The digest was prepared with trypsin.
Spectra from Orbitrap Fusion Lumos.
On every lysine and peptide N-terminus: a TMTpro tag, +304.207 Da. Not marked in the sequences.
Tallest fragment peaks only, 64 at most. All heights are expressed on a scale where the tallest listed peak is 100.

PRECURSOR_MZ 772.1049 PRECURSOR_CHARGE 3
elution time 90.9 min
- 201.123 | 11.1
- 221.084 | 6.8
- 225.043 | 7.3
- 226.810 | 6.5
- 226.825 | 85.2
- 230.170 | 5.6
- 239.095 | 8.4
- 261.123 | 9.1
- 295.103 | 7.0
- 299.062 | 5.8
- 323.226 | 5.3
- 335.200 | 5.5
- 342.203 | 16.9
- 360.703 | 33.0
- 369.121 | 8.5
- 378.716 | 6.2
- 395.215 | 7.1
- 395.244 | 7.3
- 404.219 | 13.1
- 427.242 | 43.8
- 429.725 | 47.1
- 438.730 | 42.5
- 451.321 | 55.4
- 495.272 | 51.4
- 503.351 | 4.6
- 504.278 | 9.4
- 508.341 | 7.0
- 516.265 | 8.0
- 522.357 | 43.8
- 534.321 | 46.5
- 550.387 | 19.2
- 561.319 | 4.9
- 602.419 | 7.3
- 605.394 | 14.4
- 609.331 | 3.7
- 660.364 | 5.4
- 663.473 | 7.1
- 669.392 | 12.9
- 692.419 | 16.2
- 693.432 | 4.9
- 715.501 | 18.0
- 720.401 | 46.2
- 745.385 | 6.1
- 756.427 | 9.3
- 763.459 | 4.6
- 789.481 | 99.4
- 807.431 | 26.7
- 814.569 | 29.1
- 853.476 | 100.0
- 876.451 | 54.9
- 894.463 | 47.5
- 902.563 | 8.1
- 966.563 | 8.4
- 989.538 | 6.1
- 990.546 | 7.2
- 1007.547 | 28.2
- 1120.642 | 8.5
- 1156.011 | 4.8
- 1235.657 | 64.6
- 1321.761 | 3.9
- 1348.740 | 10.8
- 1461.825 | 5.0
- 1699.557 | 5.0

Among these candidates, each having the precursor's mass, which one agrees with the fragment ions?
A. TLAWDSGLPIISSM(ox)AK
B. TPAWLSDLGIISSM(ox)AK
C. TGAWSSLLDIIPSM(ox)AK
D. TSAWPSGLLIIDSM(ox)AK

Option C. The counts of b and y ions that match are 6 for A, 6 for B, 18 for C and 6 for D.

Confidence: high
Explained peaks:
SL internal 201.123
y3^2 335.200
LLD internal 342.203
y4^2 378.716
y5-64^2 395.244
y5^2 427.242
y1 451.321
y2 522.357
b3 534.321
y3-64 605.394
y3 669.392
b4 720.401
y4 756.427
y5-64 789.481
b5 807.431
y5 853.476
b6-18 876.451
b6 894.463
y6-64 902.563
y6 966.563
b7-18 989.538
b7-18+i 990.546
b7 1007.547
b8 1120.642
b9 1235.657
b10 1348.740
b11 1461.825
Looks chimeric with: VVVIVPYIYSSQLVK, 3+, precursor 772.48. Ions: b2 503.351, y2 550.387, b3 602.419, y3 663.473, b4 715.501, b5 814.569